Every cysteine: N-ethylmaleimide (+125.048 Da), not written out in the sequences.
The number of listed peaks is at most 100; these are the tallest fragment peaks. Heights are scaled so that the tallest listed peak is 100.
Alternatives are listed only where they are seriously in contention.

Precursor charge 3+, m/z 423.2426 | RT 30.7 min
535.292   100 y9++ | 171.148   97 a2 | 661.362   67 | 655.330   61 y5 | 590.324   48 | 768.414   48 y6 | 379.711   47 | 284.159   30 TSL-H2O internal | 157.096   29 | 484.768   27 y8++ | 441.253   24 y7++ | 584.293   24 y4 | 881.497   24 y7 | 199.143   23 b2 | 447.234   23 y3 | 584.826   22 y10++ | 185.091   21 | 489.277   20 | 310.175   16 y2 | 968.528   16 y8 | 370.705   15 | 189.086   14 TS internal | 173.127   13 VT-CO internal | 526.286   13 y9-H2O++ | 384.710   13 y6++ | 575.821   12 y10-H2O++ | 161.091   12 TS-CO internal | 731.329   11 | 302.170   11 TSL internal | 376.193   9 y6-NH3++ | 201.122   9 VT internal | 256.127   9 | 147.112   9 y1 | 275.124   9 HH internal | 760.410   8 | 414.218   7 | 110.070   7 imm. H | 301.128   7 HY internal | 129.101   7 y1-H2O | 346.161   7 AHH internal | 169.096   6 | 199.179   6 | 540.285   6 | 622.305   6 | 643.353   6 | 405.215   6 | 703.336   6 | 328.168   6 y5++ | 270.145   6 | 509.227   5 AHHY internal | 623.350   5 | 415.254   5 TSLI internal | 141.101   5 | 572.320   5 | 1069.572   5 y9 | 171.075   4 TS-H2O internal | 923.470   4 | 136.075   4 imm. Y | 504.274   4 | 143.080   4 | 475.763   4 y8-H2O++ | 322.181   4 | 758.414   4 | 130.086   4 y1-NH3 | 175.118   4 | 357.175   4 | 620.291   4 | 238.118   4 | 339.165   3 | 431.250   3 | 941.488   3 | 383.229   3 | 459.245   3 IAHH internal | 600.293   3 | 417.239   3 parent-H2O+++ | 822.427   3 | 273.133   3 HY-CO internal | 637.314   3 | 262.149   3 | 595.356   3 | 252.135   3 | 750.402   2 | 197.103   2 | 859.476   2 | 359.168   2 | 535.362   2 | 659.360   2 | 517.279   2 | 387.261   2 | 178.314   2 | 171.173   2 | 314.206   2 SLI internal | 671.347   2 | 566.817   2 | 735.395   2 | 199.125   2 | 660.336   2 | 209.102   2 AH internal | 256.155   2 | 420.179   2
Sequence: VVTSLIAHHYK
Match confidence: very high, 99%
Close rivals: -
Mods: none
Calculated monoisotopic mass: 1266.7085 Da
Precursor mass error: -2.0 ppm
Share of listed intensity explained: 62%
Observed mass: 1266.706 Da
Residues the ladder does not order: none

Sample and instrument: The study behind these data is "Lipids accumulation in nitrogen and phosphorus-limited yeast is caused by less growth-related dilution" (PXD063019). Species listed for the study: Yarrowia lipolytica and Rhodotorula toruloides. Sample details: strain: IFO0880; material: cells; method: label-free data-dependent acquisition, Orbitrap Fusion Lumos. Proteins were subjected to digestion with trypsin. The method of fragmentation was HCD.